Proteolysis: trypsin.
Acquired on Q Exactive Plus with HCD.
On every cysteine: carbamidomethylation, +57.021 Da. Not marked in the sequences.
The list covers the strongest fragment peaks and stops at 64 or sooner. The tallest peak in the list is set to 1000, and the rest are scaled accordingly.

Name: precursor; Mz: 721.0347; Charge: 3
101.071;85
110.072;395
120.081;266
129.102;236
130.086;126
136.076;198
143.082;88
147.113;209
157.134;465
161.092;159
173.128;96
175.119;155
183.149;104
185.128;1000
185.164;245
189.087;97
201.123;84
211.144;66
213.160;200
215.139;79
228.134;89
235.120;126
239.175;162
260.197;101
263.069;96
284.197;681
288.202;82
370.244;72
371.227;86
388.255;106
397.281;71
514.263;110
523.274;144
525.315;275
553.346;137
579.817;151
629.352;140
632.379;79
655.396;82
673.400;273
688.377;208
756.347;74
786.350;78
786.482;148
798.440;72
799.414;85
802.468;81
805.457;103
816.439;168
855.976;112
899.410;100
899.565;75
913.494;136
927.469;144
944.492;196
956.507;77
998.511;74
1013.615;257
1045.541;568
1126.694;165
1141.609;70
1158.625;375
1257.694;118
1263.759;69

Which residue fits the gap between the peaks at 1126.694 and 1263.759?
For a gap of 137.065, the match is histidine (H), with residue mass 137.059.

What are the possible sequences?
TSM[Oxidation]DTSSTAHLNLISNLLAR
Chance of being right: 0.99

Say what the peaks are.
175.12  y1
673.40  y6
786.48  y7
899.57  y8
1013.62  y9
1126.69  y10
1263.76  y11
632.38  y11^2
805.46  y15^2
855.98  y16^2
913.49  y17^2
189.09  b2
655.40  y6-18
161.09  a2
110.07  Imm-H

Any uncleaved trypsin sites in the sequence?
None.

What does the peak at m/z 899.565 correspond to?
Peak m/z 899.565 -> y8: the last 8 residues (LISNLLAR), charge 1+.